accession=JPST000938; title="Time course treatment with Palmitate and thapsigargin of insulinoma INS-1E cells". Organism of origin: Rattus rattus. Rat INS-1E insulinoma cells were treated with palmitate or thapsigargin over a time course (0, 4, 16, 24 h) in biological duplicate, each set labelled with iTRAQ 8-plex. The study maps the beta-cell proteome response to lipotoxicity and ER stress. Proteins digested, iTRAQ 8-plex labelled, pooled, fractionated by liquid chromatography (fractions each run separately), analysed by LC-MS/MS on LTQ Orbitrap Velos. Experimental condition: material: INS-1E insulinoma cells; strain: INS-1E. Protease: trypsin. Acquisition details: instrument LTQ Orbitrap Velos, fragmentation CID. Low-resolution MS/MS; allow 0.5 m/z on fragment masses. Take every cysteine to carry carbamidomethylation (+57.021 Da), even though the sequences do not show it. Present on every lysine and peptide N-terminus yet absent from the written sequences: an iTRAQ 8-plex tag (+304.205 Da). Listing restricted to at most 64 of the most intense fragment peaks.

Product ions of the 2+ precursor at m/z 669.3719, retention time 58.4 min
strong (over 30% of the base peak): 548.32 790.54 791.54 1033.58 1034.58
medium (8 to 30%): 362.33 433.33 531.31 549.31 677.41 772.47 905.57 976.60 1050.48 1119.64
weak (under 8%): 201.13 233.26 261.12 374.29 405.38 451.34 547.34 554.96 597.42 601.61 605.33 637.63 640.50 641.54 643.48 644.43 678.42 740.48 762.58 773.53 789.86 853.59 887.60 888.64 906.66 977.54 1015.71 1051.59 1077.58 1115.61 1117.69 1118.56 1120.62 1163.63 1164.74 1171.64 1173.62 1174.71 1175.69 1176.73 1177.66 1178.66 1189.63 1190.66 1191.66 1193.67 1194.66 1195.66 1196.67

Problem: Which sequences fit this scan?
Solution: GADELPYLR
Posterior probability: 99%
Not ruled out: n/a

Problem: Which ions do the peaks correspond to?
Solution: y6 790.54 | b3 or y4 548.32 | y6 13C 791.54 | b4 677.41 | y7 905.57 | b1 362.33 | b3-NH3 or y4-NH3 531.31 | y8 976.60 | b2 433.33 | b7 1050.48 | b5-H2O or y6-H2O 772.47 | y7 13C 906.66 | y3 451.34 | y5-H2O 643.48 | b4 13C 678.42 | b8 1163.63 | y8 13C 977.54 | a2 405.38 | b7 13C 1051.59 | b8 13C 1164.74